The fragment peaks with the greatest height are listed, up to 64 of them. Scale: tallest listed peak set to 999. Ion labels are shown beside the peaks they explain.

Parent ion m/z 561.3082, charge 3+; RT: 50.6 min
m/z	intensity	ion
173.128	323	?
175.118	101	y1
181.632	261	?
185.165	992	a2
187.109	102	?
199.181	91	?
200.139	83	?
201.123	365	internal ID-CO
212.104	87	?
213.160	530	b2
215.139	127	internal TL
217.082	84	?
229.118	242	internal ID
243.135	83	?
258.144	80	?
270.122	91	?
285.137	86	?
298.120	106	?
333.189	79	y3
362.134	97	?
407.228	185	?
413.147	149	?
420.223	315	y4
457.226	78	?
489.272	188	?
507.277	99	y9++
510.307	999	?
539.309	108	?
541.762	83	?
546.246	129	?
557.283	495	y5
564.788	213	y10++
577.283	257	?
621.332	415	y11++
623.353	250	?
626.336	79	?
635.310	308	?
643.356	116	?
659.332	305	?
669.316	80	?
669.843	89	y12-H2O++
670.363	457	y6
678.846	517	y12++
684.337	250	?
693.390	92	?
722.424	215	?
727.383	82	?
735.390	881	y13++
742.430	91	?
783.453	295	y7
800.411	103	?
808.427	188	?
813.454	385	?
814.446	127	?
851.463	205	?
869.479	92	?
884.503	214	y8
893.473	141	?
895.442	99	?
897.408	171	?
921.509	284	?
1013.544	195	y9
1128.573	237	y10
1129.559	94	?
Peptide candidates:
#1 LVIDLDETLIHSASR - confident, 99%
Mods: none | Calculated monoisotopic mass: 1680.9046 Da | Precursor error: -1.1 ppm | Intensity explained: 48% | Protein match: Nuclear envelope morphology protein 1 (NEM1, P38757) | Location: 254-268 | Protein's organism: Saccharomyces cerevisiae | Precursor neutral mass: 1680.903 Da

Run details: Source organism: Saccharomyces cerevisiae. The protease here was trypsin. Acquired on Orbitrap Eclipse with HCD.